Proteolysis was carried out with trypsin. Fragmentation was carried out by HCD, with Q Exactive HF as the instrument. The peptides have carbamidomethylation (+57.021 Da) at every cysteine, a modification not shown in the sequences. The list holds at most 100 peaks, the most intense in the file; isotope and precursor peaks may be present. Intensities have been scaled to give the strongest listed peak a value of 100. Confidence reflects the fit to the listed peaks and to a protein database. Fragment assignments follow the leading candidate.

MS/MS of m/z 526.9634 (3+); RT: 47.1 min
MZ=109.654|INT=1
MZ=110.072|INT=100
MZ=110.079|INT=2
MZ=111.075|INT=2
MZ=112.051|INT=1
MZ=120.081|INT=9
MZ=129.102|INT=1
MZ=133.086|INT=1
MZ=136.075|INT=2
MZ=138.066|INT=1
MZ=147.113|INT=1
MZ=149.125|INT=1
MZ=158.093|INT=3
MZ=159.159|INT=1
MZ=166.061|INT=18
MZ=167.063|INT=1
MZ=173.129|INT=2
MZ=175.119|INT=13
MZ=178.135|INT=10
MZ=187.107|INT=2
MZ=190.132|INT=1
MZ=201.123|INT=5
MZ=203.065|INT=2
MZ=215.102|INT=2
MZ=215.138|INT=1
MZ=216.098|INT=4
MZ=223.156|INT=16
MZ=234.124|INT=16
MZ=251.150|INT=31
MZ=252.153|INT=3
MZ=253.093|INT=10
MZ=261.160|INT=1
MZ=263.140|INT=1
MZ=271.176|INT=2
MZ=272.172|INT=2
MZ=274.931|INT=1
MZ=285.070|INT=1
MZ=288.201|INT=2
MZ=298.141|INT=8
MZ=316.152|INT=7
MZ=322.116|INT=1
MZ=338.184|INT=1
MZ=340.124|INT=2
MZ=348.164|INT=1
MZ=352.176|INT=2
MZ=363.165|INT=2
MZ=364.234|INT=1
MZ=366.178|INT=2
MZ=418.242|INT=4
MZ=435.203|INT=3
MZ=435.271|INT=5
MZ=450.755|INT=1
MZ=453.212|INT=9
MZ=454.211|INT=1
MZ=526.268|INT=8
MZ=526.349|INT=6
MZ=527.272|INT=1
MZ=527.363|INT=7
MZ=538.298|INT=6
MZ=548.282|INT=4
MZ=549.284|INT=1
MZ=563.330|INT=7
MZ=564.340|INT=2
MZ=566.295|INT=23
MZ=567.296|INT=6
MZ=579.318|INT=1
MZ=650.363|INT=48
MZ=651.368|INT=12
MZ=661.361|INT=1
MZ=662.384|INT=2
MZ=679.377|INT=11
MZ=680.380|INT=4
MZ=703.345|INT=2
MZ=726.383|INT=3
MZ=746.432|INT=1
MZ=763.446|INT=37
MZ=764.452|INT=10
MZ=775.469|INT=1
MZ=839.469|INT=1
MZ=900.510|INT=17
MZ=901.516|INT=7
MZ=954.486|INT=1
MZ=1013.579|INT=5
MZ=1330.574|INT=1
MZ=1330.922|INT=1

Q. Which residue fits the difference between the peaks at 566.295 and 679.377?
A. Observed difference: 113.082. Matching residue: leucine or isoleucine (L/I). Residue mass: 113.084.

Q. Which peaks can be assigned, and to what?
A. Imm-H 110.072, y5 650.363, y6 763.446, b2 251.150, b5 566.295, y7 900.510, a2 223.156, y1 175.119, y5 13C 651.368, b6 679.377, y6 13C 764.452, int. HD 253.093, b4 453.212, Imm-F 120.081, int. DSL-H2O 298.141, y7 13C 901.516, int. DSL 316.152, y4 563.330, b5 13C 567.296, a5 538.298, int. SL 201.123, y8 1013.579, y3 435.271, b5-H2O 548.282, b6 13C 680.380, int. SQ 216.098, y3-NH3 418.242, y1-NH3 158.093, b2 13C 252.153, b4-H2O 435.203, int. SL-CO 173.129, b3 366.178, Imm-H 13C 111.075, y2 288.201, int. HDS 340.124, int. DS 203.065, y2-NH3 271.176, int. SQF 363.165, int. LLH 364.234, b6-H2O 661.361, int. FL 261.160, y7^2 450.755, b5-H2O 13C 549.284, b4 13C 454.211, b3-H2O 348.164, int. HDS-H2O 322.116, a3 338.184

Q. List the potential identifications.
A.
1. LHDSLLHLSQFLR: confident

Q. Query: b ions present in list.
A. b2, b3, b4, b5 and b6.